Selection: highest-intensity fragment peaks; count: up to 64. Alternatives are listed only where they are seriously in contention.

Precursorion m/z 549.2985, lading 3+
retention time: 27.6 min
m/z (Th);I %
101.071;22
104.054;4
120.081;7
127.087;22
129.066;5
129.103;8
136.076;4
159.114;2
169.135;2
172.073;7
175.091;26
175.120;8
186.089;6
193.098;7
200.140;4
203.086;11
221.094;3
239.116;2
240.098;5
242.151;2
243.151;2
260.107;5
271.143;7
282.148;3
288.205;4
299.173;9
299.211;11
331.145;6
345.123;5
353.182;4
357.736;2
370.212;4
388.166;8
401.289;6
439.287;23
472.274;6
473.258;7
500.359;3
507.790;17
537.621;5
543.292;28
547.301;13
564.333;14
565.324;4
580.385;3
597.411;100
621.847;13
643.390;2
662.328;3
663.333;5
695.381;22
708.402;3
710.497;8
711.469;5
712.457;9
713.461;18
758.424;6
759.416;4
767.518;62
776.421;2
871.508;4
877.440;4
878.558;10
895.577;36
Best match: QQFDIALEELRQR
Confidence: firm
Other possibilities: none in contention
Mods: none; Formula: C71H116N22O23; Theoretical neutral mass: 1644.8584 Da; Precursor mass error: +9.3 ppm; Explained intensity: 22%; Protein match: Phosphate-specific transport system accessory protein PhoU (DEACI_2456, A0A8S0XXJ1); Organism: Acididesulfobacillus acetoxydans; Neutral mass: 1644.874 Da; Order taken from the database: L7-Q12
Explained peaks:
y1	175.120
y7^2	472.274
y8^2	507.790
y9^2	564.333
y10^2	621.847
y11^2	695.381
y12^2	759.416
b2-18	239.116
b2-17	240.098
a1	101.071
precursor-18^3	543.292
F immonium	120.081
Probably mixed in: AMQGLPVIIR/2 at m/z 549.33, with b2 203.086, y2 288.205, b3 331.145, b4 388.166, y3 401.289, y4 500.359, y5 597.411, y6 710.497, y7 767.518, y8 895.577

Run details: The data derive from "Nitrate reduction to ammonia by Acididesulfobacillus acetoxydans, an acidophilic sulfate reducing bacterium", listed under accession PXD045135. The biological material was derived from Acididesulfobacillus acetoxydans. Sample conditions: strain: DSM 29876; material: cells; medium: anoxic basal medium with glycerol and yeast extract; time: mid-exponential phase; treatment: nitrate as electron acceptor (20 mM nitrate). The digestion used trypsin. Acquisition: HCD on Orbitrap Exploris 480.